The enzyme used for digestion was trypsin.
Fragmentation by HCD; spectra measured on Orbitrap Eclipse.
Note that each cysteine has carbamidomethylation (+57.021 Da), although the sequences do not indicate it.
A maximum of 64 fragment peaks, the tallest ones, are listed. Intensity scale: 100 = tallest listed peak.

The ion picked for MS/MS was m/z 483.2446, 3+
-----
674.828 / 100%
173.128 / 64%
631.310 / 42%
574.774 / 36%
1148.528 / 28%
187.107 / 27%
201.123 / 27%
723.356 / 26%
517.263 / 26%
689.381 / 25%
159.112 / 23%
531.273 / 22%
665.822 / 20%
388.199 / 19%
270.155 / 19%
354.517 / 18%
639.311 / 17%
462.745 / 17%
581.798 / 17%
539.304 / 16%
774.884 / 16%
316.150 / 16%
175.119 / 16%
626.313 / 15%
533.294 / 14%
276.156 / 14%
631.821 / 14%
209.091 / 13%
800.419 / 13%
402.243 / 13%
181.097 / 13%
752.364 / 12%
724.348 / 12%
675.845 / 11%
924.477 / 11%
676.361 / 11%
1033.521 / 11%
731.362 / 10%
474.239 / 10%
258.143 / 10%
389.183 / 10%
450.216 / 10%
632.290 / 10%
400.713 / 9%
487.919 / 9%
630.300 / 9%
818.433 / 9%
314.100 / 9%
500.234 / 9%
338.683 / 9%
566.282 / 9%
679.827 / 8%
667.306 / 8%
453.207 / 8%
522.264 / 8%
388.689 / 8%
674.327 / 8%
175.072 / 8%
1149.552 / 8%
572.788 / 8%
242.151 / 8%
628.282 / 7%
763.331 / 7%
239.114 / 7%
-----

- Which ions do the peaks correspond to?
  276.16 y2 +EK
533.29 y4 +KE
689.38 y6 +GV
1033.52 y9 +SEQ
517.26 y9 2+
1148.53 y10 +D
574.77 y10 2+
631.31 y11 2+ +L
674.83 y12 2+ +S
187.11 b2 +VS
522.26 b10 2+
258.14 y2-H2O
800.42 y7-NH3
400.71 y7-NH3 2+
665.82 y12-H2O 2+
159.11 a2
316.15 internal SLD

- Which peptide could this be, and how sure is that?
  VSLDSEQGVKEEK
Match probability: 99%
Looks chimeric with: QPGTSLADTHTFHHQVR, charge 4, m/z 483.74; its peaks: y1 175.12, y3 402.24, y4 539.30, y5 676.36, y7 924.48